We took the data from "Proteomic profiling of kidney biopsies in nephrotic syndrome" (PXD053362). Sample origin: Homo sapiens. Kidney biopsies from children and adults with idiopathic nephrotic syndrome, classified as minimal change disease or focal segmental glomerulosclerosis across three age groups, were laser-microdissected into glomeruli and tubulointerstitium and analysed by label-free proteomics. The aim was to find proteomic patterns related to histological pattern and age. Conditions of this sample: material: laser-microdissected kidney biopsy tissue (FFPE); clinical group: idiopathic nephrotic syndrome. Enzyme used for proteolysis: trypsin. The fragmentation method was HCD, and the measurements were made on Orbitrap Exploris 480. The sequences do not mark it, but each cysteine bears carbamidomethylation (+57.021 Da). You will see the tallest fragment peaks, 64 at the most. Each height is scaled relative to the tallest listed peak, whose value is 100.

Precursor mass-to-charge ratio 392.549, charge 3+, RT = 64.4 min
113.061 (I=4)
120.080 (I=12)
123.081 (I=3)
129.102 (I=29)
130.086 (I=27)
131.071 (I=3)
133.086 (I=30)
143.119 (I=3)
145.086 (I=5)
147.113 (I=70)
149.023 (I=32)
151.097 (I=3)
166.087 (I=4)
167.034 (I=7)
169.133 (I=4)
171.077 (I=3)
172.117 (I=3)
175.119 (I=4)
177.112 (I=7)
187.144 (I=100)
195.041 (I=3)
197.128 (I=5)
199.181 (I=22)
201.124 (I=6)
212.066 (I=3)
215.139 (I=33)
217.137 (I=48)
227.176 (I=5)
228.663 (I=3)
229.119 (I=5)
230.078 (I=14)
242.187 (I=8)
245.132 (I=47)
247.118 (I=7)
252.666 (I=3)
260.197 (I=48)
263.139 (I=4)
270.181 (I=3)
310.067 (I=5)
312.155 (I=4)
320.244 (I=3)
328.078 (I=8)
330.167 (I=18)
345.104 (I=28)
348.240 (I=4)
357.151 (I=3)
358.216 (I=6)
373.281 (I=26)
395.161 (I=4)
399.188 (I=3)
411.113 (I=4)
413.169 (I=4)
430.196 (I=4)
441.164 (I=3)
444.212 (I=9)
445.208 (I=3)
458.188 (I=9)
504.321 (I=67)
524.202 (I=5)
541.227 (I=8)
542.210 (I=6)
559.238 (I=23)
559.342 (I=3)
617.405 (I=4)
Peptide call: TLDNDIMLIK
Estimated probability: 99%
Mods: none
Chemical formula: C51H90N12O17S
Explained intensity: 77%
Bond coverage: 8 of 9
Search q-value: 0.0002
Measured neutral mass: 1174.625 Da
Cleavage: one end was not made by the enzyme
Ion assignments:
ion	m/z
y3++	187.14
y1	147.11
y4	504.32
y2	260.20
internal-IM-CO	217.14
internal-IM	245.13
b2	215.14
y1-H2O	129.10
internal-DND	345.10
y1-NH3	130.09
y3	373.28
b5	559.24
internal-LI-CO	199.18
b3	330.17
internal-DN	230.08
b4	444.21
internal-LDND	458.19
b5-H2O	541.23
y2-H2O	242.19
b5-NH3	542.21
internal-IML	358.22
internal-LD-CO	201.12
internal-LD	229.12
b2-H2O	197.13
internal-LI	227.18
b3-H2O	312.16
y5	617.41
y4++	252.67